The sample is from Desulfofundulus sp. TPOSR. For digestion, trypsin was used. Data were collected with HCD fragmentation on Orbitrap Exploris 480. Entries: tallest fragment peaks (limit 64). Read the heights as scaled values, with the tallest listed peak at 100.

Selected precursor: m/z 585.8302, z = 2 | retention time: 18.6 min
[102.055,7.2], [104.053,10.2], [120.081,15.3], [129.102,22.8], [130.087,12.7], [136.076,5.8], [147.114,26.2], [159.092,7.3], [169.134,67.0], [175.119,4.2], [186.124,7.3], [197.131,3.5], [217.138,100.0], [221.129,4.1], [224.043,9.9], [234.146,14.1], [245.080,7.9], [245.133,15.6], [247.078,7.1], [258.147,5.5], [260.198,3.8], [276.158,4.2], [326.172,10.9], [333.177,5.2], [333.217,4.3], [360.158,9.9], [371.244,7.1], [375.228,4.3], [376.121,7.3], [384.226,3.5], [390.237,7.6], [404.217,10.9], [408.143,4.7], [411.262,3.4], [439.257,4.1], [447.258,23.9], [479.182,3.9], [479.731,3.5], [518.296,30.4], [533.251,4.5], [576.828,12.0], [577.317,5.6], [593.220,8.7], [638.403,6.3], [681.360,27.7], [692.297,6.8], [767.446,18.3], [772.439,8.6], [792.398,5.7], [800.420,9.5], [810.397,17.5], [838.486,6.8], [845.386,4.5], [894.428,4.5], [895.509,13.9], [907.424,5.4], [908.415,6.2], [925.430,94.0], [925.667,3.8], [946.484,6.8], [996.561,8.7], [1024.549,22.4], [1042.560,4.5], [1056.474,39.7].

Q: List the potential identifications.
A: LTRPAVEAGEK (99%)

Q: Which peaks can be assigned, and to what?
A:
147.114,y1
129.102,y1-H2O
1024.549,b10
767.446,b7
895.509,b9
130.087,y1-NH3
576.828,p-H2O++
404.217,y4
800.420,y8
996.561,a10
102.055,imm. E
371.244,b3
838.486,b8
638.403,b6
577.317,p-NH3++
258.147,y2-H2O
333.177,y3
375.228,b7-H2O++
276.158,y2
439.257,b9-H2O++
197.131,b2-H2O
384.226,b7++

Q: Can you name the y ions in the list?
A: y1, y2, y3, y4 and y8.